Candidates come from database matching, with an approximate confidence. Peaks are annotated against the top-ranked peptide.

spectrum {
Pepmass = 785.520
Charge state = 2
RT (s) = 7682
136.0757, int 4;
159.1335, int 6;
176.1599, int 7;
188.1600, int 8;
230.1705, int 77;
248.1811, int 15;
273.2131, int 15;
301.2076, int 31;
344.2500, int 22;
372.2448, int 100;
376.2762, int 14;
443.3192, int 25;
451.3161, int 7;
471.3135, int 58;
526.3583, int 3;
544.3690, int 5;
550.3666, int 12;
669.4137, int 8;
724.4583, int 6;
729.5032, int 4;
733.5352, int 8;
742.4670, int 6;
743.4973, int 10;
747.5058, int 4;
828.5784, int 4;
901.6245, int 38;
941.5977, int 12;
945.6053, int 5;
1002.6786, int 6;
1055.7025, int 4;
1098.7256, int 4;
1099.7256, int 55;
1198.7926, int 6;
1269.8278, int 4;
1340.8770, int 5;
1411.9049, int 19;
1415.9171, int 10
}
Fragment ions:
- tag ion, 230.1705
- a1, 273.2131
- b1, 301.2076
- a2, 344.2500
- b2, 372.2448
- y1, 376.2762
- a3, 443.3192
- y4 2+, 451.3161
- b3, 471.3135
- internal PAK(tmt), 526.3583
- y6 2+, 550.3666
- b5, 669.4137
- internal PTPAK(tmt), 724.4583
- y2, 733.5352
- y4, 901.6245
- y5, 1002.6786
- y6, 1099.7256
- y7, 1198.7926
- y8, 1269.8278
Candidates, best first:
1. (tmt)-AAVPTPAK(tmt)K(tmt)	near certain, 99%
Modifications: a TMT 6/10/11-plex tag on the N-terminus, a TMT 6/10/11-plex tag on K8 and a TMT 6/10/11-plex tag on K9; Formula: C64[13C]12H131N14[15N]3O17; Intensity explained: 79%; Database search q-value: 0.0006; Source protein: Nucleolin (Ncl, P09405); Location: 72-80

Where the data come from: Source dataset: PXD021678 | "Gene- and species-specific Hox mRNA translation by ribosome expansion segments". Sample organism: Mus musculus. Peptides were generated by digestion with trypsin. Instrument: LTQ Orbitrap Elite; fragmentation: HCD.